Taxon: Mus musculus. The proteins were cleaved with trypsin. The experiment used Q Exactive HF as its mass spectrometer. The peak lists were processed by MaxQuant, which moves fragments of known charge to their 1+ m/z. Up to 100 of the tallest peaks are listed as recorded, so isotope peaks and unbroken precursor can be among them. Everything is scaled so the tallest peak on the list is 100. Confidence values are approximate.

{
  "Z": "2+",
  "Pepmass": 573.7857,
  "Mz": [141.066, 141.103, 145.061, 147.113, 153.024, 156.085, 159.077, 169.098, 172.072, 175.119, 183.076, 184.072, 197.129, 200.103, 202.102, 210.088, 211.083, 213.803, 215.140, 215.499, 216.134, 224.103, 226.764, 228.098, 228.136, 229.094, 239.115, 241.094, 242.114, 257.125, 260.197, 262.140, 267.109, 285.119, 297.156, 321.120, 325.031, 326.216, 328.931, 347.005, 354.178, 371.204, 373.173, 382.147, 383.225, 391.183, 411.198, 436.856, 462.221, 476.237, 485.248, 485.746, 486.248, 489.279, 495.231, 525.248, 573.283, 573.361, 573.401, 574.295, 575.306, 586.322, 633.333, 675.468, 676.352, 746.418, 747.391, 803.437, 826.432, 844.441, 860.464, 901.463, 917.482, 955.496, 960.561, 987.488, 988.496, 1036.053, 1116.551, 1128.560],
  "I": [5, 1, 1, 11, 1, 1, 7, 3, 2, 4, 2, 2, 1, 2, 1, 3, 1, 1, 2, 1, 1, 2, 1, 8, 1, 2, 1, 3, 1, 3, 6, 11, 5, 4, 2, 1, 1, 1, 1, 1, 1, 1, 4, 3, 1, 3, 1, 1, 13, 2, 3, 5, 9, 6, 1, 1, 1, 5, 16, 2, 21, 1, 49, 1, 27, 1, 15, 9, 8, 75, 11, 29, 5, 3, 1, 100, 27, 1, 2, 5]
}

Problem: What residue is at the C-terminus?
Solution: K (lysine).

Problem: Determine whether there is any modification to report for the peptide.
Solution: No, none.

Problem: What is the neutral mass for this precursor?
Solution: The calculation (m/z − 1.00728) × 2 returns 1145.557 Da.

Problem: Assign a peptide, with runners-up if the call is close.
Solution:
1. GTSGPATLAEDK [99%]

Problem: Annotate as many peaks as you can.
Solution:
- 147.113: y1
- 262.140: y2
- 391.183: y3
- 462.221: y4
- 676.352: y6
- 747.391: y7
- 844.441: y8
- 901.463: y9
- 159.077: b2
- 373.173: y3-H2O
- 826.432: y8-H2O
- 485.746: y10-H2O^2
- 141.066: b2-H2O
- 228.098: b3-H2O
- 285.119: b4-H2O
- 141.103: int. PA-CO
- 145.061: int. SG
- 169.098: int. PA
- 197.129: int. TL-H2O
- 215.140: int. TL
- 224.103: int. SGP-H2O
- 242.114: int. SGP

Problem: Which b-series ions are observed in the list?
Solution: b2.

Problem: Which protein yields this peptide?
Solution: Tubby protein (Tub, P50586), residues 133 to 144.

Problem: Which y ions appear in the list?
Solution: y1, y2, y3, y4, y6, y7, y8 and y9.